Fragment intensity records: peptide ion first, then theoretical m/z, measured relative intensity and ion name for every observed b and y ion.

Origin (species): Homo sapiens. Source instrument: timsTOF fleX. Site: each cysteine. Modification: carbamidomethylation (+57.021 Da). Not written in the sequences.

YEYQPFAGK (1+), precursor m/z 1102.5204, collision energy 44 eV
519.293 , 33 (y5)
584.235 , 100 (b4)
810.414 , 24 (y7)
828.356 , 35 (b6)
899.393 , 39 (b7)
956.415 , 26 (b8)

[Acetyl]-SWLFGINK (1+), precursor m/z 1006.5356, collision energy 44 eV
374.240 , 100 (y3)
429.213 , 100 (b3)
431.261 , 48 (y4)
576.282 , 72 (b4)
578.330 , 75 (y5)
633.303 , 47 (b5)
691.414 , 44 (y6)
746.387 , 73 (b6)
877.493 , 97 (y7)

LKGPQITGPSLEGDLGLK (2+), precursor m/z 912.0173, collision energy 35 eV
430.302 , 64 (y4)
637.403 , 86 (b6)
738.451 , 36 (b7)
1085.584 , 39 (y11)
1299.715 , 100 (y13)

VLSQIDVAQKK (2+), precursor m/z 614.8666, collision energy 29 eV
403.266 , 11 (y3)
573.372 , 63 (y5)
688.399 , 59 (y6)
801.483 , 100 (y7)
929.541 , 60 (y8)
1016.573 , 54 (y9)

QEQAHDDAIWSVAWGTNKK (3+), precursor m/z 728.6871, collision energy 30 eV
386.167 , 43 (b3)
402.722 , 76 (y7^2)
490.298 , 55 (y4)
495.772 , 42 (y9^2)
547.320 , 70 (y5)
588.812 , 73 (y10^2)
597.762 , 36 (b10^2)
641.278 , 58 (b11^2)
680.872 , 50 (y12^2)
733.399 , 51 (y6)
804.436 , 30 (y7)
864.429 , 77 (y15^2)
895.354 , 25 (b8)
903.505 , 100 (y8)
963.977 , 61 (y17^2)
990.537 , 31 (y9)
1008.438 , 52 (b9)

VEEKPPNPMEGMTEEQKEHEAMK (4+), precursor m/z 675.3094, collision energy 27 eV
583.309 , 64 (b5)
774.345 , 82 (y13^2)
794.404 , 100 (b7)
838.866 , 89 (y14^2)
872.429 , 49 (y7)
952.913 , 81 (y16^2)
1106.987 , 51 (y19^2)

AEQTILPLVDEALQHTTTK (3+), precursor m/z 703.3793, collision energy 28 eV
329.146 , 35 (b3)
543.277 , 39 (b5)
621.820 , 39 (y11^2)
656.361 , 43 (b6)
726.888 , 100 (y13^2)
783.430 , 91 (y14^2)
839.972 , 30 (y15^2)
890.496 , 43 (y16^2)
954.525 , 43 (y17^2)

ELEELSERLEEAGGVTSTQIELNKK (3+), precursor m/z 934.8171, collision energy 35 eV
581.327 , 100 (y10^2)
872.520 , 65 (y7)
1060.600 , 48 (y9)
1161.647 , 51 (y10)
1228.606 , 26 (b10)
1374.759 , 46 (y13)

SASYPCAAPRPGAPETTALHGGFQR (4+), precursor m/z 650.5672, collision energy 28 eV
246.108 , 17 (b3)
303.178 , 33 (y2)
351.178 , 15 (y6^2)
409.172 , 39 (b4)
493.762 , 60 (y9^2)
506.225 , 15 (b5)
544.286 , 100 (y10^2)
564.289 , 81 (y5)
657.333 , 55 (y12^2)
701.348 , 87 (y6)
737.292 , 44 (b7)
814.432 , 48 (y7)
857.896 , 40 (b17^2)
931.985 , 42 (y18^2)
967.503 , 44 (y19^2)
1047.519 , 68 (y20^2)
1087.564 , 54 (y10)
1096.045 , 24 (y21^2)

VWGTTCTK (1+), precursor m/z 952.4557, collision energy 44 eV
408.191 , 100 (y3)
509.239 , 42 (y4)
610.286 , 10 (y5)
667.308 , 19 (y6)
705.302 , 23 (b6)
806.350 , 42 (b7)
853.387 , 34 (y7)

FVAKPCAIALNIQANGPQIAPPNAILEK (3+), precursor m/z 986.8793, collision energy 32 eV
389.239 , 52 (y3)
446.276 , 52 (b4)
502.324 , 53 (y4)
645.874 , 89 (y12^2)
749.416 , 49 (b14^2)
830.954 , 98 (y16^2)
881.509 , 32 (y8)
887.481 , 53 (b8)
952.546 , 42 (y9)
958.518 , 72 (b9)
1004.046 , 100 (b19^2)
1039.564 , 99 (b20^2)
1285.699 , 79 (b25^2)
1461.806 , 35 (y14)

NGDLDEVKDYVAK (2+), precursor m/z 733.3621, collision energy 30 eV
287.099 , 43 (b3)
400.183 , 28 (b4)
480.282 , 35 (y4)
515.210 , 25 (b5)
595.309 , 63 (y5)
644.252 , 48 (b6)
723.404 , 100 (y6)
743.321 , 45 (b7)
822.472 , 80 (y7)
951.515 , 23 (y8)
986.443 , 45 (b9)
1066.542 , 37 (y9)
1179.626 , 23 (y10)
1248.574 , 41 (b11)
1319.611 , 48 (b12)